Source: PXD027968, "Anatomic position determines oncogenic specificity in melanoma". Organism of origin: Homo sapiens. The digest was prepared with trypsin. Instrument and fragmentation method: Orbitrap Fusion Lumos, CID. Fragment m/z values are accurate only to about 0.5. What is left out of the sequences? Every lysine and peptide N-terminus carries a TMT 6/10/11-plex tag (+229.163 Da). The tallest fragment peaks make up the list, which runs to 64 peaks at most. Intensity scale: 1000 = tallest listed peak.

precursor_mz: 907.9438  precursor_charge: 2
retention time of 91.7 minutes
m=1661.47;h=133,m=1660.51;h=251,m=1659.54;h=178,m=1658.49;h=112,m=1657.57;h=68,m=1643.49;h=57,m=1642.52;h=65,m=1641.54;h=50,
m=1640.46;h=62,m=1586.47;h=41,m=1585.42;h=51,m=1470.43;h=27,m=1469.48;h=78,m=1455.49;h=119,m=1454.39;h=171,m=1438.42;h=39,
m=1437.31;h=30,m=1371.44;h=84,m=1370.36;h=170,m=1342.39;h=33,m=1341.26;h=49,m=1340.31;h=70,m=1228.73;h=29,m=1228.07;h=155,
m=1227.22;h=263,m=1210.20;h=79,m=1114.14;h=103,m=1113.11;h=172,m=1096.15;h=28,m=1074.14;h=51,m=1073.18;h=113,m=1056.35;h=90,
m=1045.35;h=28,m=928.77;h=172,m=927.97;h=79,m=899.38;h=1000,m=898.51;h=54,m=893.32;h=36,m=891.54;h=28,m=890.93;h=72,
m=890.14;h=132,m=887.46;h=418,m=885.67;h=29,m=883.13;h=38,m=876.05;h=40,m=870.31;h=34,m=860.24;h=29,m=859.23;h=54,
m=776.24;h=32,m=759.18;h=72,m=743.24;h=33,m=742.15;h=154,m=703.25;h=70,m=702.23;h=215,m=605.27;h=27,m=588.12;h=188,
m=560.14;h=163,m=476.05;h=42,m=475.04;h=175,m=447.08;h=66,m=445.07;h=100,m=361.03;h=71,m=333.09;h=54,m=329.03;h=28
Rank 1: MNINGQWEGE(-h2o)VNGR
Match confidence: 50%
Alternatives: MNINGQWE(-h2o)GEVNGR [40%]
The site of the modification is ambiguous.
Organism: Homo sapiens
Annotation for the first candidate:
ion	m/z
b6	887.46
y11	1227.22
b4	702.23
b3	588.12
b2	475.04
y10	1113.11
y13	1454.39
b10	1370.36
a3	560.14
y11 isotope	1228.07
y7 or b5-NH3	742.15
y13 isotope	1455.49
b7	1073.18
y10 isotope	1114.14
y4	445.07
y9 or b7-NH3	1056.35
b10 isotope	1371.44
y11-NH3	1210.20
b11	1469.48
b5	759.18
b1	361.03
b4 isotope	703.25
y12	1340.31
a2	447.08
b13	1640.46
a1	333.09
a6	859.23
b7 isotope	1074.14
b13 isotope	1641.54
y12 isotope	1341.26
b2 isotope	476.05
b6-NH3	870.31
y13-NH3	1437.31
a7	1045.35
y3-NH3	329.03
y10-NH3	1096.15
b11 isotope	1470.43